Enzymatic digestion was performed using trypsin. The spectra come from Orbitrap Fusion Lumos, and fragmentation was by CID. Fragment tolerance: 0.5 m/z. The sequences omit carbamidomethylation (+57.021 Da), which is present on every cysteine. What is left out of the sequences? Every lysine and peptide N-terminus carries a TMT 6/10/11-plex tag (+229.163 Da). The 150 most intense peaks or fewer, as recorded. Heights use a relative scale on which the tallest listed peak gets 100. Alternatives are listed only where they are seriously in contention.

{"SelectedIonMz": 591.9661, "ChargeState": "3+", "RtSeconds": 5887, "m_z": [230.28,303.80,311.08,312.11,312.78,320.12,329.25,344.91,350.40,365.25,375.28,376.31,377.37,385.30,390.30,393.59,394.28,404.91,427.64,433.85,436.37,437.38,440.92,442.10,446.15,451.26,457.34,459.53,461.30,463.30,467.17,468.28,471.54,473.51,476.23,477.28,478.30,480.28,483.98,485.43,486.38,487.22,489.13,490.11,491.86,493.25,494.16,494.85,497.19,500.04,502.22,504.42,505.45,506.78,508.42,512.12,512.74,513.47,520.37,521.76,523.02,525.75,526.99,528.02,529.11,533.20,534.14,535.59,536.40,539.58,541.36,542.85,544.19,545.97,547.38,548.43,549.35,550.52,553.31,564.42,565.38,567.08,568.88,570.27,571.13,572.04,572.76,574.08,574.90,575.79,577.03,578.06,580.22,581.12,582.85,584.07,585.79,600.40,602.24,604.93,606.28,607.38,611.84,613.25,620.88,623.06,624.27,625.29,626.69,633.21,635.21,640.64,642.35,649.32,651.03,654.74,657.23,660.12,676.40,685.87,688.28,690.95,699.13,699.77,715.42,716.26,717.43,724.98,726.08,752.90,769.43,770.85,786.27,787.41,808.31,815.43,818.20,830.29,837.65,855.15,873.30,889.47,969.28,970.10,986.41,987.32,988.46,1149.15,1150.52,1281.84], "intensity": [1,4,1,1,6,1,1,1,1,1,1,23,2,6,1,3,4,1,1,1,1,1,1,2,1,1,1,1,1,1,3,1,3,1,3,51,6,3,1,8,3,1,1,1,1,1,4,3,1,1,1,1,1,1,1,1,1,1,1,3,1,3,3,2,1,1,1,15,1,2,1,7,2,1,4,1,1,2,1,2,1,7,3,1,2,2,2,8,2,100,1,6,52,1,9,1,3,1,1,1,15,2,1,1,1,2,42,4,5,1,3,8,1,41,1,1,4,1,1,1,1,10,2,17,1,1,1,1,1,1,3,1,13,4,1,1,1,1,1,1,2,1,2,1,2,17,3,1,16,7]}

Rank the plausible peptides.
S(+79.97)FLESNYFTK
Estimated confidence: 0.99

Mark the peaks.
y3^2+ at 312.78, y1 at 376.31, y1 iso1 at 377.37, y2 at 477.28, y2 iso1 at 478.30, b6^2+ at 494.16, b7^2+ at 575.79, y3-H2O at 606.28, y3-H2O iso1 at 607.38, y3 at 624.27, y3 iso1 at 625.29, b8-H2O^2+ or b8-NH3^2+ at 640.64, b8^2+ at 649.32, b3 at 657.23, b9-H2O^2+ at 690.95, b9^2+ at 699.77, y4-H2O at 769.43, b4 at 786.27, b5 at 873.30, b6 at 987.32, b7 at 1150.52